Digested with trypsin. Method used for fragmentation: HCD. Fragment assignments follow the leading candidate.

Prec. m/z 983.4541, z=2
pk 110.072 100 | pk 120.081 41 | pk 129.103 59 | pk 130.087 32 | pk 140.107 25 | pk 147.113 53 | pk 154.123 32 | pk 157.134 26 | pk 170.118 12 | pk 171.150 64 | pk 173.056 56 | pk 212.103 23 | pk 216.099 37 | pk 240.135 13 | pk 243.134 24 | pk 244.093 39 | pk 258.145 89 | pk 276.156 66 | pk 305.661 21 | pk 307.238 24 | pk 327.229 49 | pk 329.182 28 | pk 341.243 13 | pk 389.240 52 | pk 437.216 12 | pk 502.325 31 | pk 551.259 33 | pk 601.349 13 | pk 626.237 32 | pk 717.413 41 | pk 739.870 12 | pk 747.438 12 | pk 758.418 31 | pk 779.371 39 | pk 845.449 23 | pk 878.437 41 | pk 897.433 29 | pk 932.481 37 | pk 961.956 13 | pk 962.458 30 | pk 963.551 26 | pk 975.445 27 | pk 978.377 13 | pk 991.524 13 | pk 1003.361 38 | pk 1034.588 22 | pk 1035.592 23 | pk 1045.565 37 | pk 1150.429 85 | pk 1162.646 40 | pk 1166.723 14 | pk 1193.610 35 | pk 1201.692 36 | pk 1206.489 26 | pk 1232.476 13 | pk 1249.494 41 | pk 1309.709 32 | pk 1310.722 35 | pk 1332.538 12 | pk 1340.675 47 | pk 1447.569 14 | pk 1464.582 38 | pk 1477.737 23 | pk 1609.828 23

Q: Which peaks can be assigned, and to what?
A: 110.072 = imm. H, 120.081 = imm. F, 129.103 = y1-H2O, 130.087 = y1-NH3, 147.113 = y1, 173.056 = b1, 216.099 = int(TN), 243.134 = int(IE), 258.145 = y2-H2O, 276.156 = y2, 329.182 = int(TNL), 389.240 = y3, 502.325 = y4, 626.237 = b5, 717.413 = y6, 897.433 = y15++, 963.551 = y8, 1003.361 = b8, 1150.429 = b9, 1193.610 = y10, 1249.494 = b10, 1332.538 = b11-H2O, 1340.675 = y11, 1447.569 = b12-NH3, 1464.582 = b12, 1477.737 = y12

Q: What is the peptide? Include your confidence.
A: [Carbamyl]-EVGC[Carbamidomethyl]HFDDFVTNLIEK
Est. probability: 0.90

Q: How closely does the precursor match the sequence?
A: The error is -0.1 ppm, given a calculated m/z of 983.4542.

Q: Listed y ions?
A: y1, y2, y3, y4, y6, y8, y10, y11, y12 and y15.